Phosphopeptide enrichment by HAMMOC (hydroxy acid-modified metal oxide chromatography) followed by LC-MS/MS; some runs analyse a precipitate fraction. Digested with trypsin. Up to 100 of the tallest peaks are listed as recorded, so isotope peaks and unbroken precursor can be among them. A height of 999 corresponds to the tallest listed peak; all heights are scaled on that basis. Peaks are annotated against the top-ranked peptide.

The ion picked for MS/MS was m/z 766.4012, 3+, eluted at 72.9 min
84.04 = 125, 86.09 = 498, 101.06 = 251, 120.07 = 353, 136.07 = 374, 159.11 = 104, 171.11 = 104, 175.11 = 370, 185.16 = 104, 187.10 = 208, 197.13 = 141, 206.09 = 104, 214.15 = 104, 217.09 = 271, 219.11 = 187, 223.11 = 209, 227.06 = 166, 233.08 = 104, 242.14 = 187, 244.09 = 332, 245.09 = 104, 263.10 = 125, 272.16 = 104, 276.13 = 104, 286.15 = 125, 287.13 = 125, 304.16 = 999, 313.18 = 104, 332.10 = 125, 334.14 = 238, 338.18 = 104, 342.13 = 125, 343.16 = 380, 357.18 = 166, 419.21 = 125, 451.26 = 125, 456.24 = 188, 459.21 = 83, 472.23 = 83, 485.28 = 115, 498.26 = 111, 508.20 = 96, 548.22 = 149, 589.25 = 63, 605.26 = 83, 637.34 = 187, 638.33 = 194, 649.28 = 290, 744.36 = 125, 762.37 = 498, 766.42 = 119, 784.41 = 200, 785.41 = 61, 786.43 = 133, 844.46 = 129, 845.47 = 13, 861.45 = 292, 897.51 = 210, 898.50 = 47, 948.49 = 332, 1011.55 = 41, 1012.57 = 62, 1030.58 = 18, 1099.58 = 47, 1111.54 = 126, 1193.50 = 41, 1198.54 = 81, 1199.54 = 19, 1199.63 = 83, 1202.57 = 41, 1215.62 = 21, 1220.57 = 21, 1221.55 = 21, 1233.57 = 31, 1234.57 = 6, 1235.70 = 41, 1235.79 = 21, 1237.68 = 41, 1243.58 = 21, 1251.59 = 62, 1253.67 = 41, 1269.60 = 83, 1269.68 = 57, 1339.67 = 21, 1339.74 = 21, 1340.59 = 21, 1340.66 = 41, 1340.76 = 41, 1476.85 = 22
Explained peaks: immonium E-H2O 84.04 | immonium L/I 86.09 | int GL 171.11 | y1 175.11 | a2 187.10 | int DQ 244.09 | int FAG 276.13 | y2-H2O 286.15 | y2-NH3 287.13 | y2 304.16 | b3 343.16 | int DQL 357.18 | b4 456.24 | int LTED 459.21 | y4 548.22 | y5 649.28 | y6-H2O 744.36 | y6 762.37 | b8 844.46 | b8 isotope 845.47 | y7 861.45 | y8 948.49 | b10-NH3 1011.55 | b11 1099.58 | y9 1111.54 | y10 1198.54 | y10 isotope 1199.54 | y11-H2O 1251.59 | y11 1269.60 | y12 1340.66
Sequences that fit:
1. VDQLIFAGLAASYSVLTEDER (prob. 99%)
Modifications: none
Formula: C102H161N25O35
Theoretical neutral mass: 2296.1587 Da
Explained intensity: 49%
Bonds covered: 14 of 20